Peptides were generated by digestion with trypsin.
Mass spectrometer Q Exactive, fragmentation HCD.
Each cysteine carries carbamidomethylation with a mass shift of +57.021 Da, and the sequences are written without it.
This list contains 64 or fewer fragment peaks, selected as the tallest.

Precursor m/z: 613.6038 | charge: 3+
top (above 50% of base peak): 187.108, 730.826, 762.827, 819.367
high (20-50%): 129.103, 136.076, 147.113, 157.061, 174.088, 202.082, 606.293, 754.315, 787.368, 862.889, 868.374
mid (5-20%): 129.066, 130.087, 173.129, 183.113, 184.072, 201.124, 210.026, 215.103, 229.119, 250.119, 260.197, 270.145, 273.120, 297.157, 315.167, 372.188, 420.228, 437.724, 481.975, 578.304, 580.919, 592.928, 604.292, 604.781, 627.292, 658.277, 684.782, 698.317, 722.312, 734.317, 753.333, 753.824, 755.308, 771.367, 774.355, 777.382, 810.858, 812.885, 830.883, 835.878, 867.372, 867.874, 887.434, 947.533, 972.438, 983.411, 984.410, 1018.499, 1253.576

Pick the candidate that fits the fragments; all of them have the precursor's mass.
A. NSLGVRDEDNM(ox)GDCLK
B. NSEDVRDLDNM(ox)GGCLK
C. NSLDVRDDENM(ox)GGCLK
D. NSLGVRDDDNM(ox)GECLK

Answer: D
Series b and y, matched ions: 11 for A, 6 for B, 8 for C and 15 for D.

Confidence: firm, 99%
Assignments:
| m/z | ion |
|---|---|
| 129.103 | y1-H2O |
| 130.087 | y1-NH3 |
| 147.113 | y1 |
| 173.129 | internal-SL-CO |
| 174.088 | a2 |
| 183.113 | internal-SL-H2O |
| 184.072 | b2-H2O |
| 201.124 | internal-SL |
| 202.082 | b2 |
| 260.197 | y2 |
| 297.157 | b3-H2O |
| 315.167 | b3 |
| 372.188 | b4 |
| 420.228 | y3 |
| 606.293 | y5 |
| 684.782 | y11++ |
| 730.826 | y13-CH4SO++ |
| 734.317 | y12++ |
| 753.333 | y6 |
| 753.824 | y13-H2O++ |
| 754.315 | y13-NH3++ |
| 762.827 | y13++ |
| 787.368 | y14-CH4SO++ |
| 810.858 | y14-NH3++ |
| 819.367 | y14++ |
| 830.883 | y15-CH4SO++ |
| 862.889 | y15++ |
| 867.372 | y7 |
| 972.438 | b9 |